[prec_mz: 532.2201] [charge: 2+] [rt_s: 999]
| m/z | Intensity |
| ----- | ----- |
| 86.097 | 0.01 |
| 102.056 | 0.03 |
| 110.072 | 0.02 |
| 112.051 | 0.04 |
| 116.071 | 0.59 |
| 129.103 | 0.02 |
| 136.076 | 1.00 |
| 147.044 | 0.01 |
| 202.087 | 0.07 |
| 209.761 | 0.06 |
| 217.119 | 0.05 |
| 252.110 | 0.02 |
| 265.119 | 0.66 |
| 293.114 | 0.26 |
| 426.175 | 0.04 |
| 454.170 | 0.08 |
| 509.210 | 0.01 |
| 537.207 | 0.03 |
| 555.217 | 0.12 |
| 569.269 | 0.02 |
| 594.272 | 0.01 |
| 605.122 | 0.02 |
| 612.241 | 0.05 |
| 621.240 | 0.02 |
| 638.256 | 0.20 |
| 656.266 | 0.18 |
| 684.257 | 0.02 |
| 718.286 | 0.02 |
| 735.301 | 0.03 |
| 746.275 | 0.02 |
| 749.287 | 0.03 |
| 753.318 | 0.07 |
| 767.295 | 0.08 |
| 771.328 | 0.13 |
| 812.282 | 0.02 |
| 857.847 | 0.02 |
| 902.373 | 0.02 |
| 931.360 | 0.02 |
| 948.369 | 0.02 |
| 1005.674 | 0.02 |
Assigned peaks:
| m/z | ion |
|---|---|
| 116.071 | y1 |
| 217.119 | y2 |
| 569.269 | y5 |
| 771.328 | y7 |
| 293.114 | b2 |
| 746.275 | b6 |
| 948.369 | b8 |
| 753.318 | y7-H2O |
| 265.119 | a2 |
| 718.286 | a6 |
| 252.110 | int(NH) |
| 454.170 | int(SDNH) |
| 102.056 | imm(E) |
| 110.072 | imm(H) |
| 136.076 | imm(Y) |
Interpretation: YESDNHTTP, 99%
Monoisotopic mass: 1062.4254 Da | Mass error: +0.2 ppm | Matched intensity: 72% | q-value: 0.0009 | From protein: Wilms tumor protein (WT1, P19544) | Precursor neutral mass: 1062.426 Da | Order taken from the database: Y1-E2, S3-D4, N5-H6

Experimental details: The sample derives from Homo sapiens. Experimental condition: material: ovarian tumor tissue; clinical group: high-grade serous ovarian carcinoma; extract: MHC class I immunoprecipitated peptides (W6/32). The peptides went into the measurement without being digested by a protease. MS used: Q Exactive HF.